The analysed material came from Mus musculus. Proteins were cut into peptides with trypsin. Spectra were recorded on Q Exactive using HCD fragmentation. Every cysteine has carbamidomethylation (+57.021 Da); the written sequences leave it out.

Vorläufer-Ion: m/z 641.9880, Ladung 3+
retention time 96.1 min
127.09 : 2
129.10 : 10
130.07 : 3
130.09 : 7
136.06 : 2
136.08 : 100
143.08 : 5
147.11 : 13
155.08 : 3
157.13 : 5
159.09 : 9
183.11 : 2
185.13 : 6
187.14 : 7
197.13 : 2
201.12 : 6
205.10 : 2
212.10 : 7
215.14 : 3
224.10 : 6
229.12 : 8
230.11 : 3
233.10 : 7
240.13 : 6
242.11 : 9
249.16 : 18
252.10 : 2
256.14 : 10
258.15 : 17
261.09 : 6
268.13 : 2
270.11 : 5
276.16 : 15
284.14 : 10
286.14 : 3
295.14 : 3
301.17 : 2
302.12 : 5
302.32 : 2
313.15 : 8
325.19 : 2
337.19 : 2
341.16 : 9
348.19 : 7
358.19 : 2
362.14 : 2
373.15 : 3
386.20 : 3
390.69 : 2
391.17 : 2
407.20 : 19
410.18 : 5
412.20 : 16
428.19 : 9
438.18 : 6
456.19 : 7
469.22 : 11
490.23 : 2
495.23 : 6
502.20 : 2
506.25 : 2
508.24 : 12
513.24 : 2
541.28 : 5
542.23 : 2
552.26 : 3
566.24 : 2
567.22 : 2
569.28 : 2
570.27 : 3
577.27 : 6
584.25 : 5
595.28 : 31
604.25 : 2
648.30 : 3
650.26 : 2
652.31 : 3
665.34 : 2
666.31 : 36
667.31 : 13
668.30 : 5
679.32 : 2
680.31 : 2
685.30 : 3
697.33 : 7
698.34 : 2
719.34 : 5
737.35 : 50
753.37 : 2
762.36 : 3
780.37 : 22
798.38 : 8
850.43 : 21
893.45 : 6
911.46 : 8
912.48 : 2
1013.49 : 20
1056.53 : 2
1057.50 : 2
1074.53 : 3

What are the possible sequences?
IDGPWQTIYLAASTMEK, probability 99%

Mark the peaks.
Y immonium at 136.08, y7 at 737.35, y6 at 666.31, y5 at 595.28, b7-H2O at 780.37, y8 at 850.43, y9 at 1013.49, y3 at 407.20, a3 at 258.15, internal PWQ at 412.20, y2 at 276.16, y1 at 147.11, y4 at 508.24, internal GPWQ at 469.22, y1-H2O at 129.10, internal PW-CO at 256.14, internal PW at 284.14, W immonium at 159.09, internal GPW at 341.16, b8 at 911.46, b2 at 229.12, b7 at 798.38, internal TI-CO at 187.14, internal TM at 233.10, internal YLA at 348.19, internal QT-H2O at 212.10, internal DGPW at 456.19, b6 at 697.33, y1-NH3 at 130.09, internal LA at 185.13, internal ME at 261.09, b8-H2O at 893.45, a2 at 201.12, internal DGP at 270.11, internal AA at 143.08, a5 at 541.28, y7-H2O at 719.34, internal LA-CO at 157.13, internal GP at 155.08, internal TI at 215.14, internal QT at 230.11, y6-H2O at 648.30, b3 at 286.14, b9 at 1074.53, b5 at 569.28, internal TME at 362.14, b6-H2O at 679.32, internal TI-H2O at 197.13, b6-NH3 at 680.31, internal GP-CO at 127.09, internal ASTM at 391.17, b9-NH3 at 1057.50, b3-H2O at 268.13, y4-H2O at 490.23, internal TM-CO at 205.10

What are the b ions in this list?
b2, b3, b5, b6, b7, b8 and b9.

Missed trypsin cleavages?
No missed cleavages.

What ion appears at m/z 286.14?
The signal at m/z 286.14 is annotated b3: the first 3 residues (IDG), charge 1+.

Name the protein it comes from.
Probasin (Pbsn, O08976), residues 26 to 42.